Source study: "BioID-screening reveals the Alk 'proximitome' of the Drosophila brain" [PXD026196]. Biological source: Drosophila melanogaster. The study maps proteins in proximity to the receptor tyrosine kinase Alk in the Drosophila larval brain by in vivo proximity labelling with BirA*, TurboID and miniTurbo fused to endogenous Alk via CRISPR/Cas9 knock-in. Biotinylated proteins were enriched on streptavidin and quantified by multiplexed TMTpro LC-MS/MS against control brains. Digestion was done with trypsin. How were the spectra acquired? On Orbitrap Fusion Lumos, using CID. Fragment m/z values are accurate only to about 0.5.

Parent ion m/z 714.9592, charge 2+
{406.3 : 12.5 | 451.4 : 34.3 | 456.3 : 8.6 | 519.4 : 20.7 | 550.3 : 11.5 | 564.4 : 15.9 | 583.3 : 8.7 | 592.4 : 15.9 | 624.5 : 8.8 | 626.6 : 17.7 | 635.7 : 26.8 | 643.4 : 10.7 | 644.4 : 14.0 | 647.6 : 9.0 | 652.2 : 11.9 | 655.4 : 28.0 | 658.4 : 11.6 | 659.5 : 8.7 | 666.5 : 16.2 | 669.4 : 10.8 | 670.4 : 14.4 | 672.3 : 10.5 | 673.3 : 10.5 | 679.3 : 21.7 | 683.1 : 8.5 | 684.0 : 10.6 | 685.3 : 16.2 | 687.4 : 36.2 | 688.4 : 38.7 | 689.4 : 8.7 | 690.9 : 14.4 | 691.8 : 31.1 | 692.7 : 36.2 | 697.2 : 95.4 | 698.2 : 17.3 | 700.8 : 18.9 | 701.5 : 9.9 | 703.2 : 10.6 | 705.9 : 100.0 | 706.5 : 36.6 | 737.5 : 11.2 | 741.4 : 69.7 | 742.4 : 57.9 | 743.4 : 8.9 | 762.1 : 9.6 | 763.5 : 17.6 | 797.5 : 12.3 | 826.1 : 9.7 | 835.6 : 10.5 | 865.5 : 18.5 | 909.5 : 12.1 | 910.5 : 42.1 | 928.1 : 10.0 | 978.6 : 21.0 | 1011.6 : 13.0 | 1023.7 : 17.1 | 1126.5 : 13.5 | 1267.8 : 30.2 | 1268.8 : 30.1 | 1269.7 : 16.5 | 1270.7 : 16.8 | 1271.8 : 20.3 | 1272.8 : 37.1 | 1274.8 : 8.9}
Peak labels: b1 = 406.3 | y1 = 451.4 | b2 = 519.4 | y2 = 564.4 | b3 = 666.5 | y3 = 692.7 | prec-H2O++ = 705.9 | b4 = 737.5 | y4 = 763.5 | b5 = 865.5 | y5 = 910.5 | b6 = 978.6 | y6 = 1023.7
Candidate sequences:
#1 [TMTpro]-TIFAQLK[TMTpro] (0.99)
Modifications: a TMTpro tag on the N-terminus and a TMTpro tag on K7
Molecular formula: C55[13C]14H115N11[15N]4O16
Calculated mass: 1427.8997 Da
Precursor mass error: +2.9 ppm
Share of listed intensity explained: 27%
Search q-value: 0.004
Observed mass: 1427.904 Da
Order taken from the database: none